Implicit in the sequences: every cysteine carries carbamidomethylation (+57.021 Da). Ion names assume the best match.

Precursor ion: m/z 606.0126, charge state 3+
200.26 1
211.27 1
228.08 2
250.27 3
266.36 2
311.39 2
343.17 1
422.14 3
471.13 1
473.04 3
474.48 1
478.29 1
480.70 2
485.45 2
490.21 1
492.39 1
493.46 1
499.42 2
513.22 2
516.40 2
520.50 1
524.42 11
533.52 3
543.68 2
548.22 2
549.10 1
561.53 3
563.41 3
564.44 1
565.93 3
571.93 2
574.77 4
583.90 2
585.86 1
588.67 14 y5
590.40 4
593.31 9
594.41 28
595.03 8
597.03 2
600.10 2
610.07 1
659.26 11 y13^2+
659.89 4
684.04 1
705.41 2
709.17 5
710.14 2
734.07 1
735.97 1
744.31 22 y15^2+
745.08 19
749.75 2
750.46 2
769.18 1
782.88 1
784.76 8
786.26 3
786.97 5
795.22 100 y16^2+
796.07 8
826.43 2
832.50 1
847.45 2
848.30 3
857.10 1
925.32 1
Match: NLTAVVQASGSSLDKVVK, 0.99
PTMs: none
Elemental formula: C78H138N22O27
Precursor error: +3.2 ppm
Intensity explained: 42%
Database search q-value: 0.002
Organism: Serendipita vermifera

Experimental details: Organism(s): Serendipita vermifera MAFF 305830. Recorded for this sample: method: 2D LC-MS/MS, LTQ Orbitrap. Proteolytic enzyme: trypsin. Fragment m/z values are accurate only to about 0.5.